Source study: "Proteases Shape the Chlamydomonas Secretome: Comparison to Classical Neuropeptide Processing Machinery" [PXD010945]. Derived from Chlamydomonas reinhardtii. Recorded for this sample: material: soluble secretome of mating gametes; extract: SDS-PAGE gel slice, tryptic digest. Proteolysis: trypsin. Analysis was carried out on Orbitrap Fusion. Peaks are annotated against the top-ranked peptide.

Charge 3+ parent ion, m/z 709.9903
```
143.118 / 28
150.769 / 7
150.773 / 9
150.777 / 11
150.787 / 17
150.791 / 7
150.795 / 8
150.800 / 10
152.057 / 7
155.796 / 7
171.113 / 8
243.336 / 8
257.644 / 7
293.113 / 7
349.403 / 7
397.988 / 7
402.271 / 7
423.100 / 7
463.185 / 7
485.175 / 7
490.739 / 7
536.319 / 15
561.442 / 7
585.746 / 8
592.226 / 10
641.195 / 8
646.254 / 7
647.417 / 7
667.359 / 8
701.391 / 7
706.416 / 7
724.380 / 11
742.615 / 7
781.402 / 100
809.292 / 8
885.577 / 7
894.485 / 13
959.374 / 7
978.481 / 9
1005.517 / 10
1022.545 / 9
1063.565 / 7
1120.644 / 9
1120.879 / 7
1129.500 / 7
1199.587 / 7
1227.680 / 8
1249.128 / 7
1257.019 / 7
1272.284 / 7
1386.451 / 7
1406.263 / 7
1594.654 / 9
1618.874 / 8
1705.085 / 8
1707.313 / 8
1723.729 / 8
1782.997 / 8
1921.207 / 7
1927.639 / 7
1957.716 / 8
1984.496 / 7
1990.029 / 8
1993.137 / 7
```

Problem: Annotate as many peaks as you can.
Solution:
b4: 463.19
y4: 536.32
b5: 592.23
y5: 667.36
y6: 724.38
y7: 781.40
y8: 894.49
b8: 959.37
y9-NH3: 1005.52
y9: 1022.55

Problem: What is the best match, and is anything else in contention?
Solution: TDM[+15.9949]VEYFGM[+15.9949]QLGGMLFTR [99%]

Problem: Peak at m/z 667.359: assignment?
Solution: Peak at m/z 667.359, assigned y5: the last 5 residues (MLFTR), charge 1+.

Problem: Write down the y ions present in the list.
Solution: y4, y5, y6, y7, y8 and y9.

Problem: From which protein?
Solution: 5-methyltetrahydropteroyltriglutamate--homocysteine methyltransferase (Q39586), residues 502 to 519; the same sequence is also encoded elsewhere (other genes: 1).

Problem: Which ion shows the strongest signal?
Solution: The m/z 781.402 peak is y7, meaning the last 7 residues (GGMLFTR), charge 1+.